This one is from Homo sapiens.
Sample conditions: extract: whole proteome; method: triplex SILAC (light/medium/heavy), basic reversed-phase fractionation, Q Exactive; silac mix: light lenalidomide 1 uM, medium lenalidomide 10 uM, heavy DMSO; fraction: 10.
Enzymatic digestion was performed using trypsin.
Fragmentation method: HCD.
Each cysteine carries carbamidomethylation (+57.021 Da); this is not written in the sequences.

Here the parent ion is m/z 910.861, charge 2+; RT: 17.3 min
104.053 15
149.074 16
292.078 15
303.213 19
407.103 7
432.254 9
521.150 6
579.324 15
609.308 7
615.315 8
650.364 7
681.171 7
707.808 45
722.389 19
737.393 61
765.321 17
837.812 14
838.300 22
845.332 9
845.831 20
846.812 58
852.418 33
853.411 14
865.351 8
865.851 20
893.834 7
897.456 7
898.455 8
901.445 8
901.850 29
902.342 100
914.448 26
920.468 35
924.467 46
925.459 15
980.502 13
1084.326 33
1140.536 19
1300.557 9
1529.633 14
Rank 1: MCDNCCKDSAFERK, 99%
Bonds covered: 13 of 13
Source protein: ATP-dependent DNA helicase Q1 (RECQL, P46063)
Species: Homo sapiens
Order not fixed by the main ion series: none
Ion assignments:
104.053 15 imm(M)
149.074 16 none
292.078 15 b2
303.213 19 y2
407.103 7 b3
432.254 9 y3
521.150 6 b4
579.324 15 y4
609.308 7 none
615.315 8 none
650.364 7 y5
681.171 7 b5
707.808 45 y11^2+
722.389 19 none
737.393 61 y6
765.321 17 y12^2+
837.812 14 b13^2+
838.300 22 none
845.332 9 y13^2+
845.831 20 none
846.812 58 none
852.418 33 y7
853.411 14 none
865.351 8 none
865.851 20 none
893.834 7 none
897.456 7 none
898.455 8 none
901.445 8 none
901.850 29 p-H2O^2+
902.342 100 p-NH3^2+
914.448 26 none
920.468 35 none
924.467 46 none
925.459 15 none
980.502 13 y8
1084.326 33 b8
1140.536 19 y9
1300.557 9 y10
1529.633 14 y12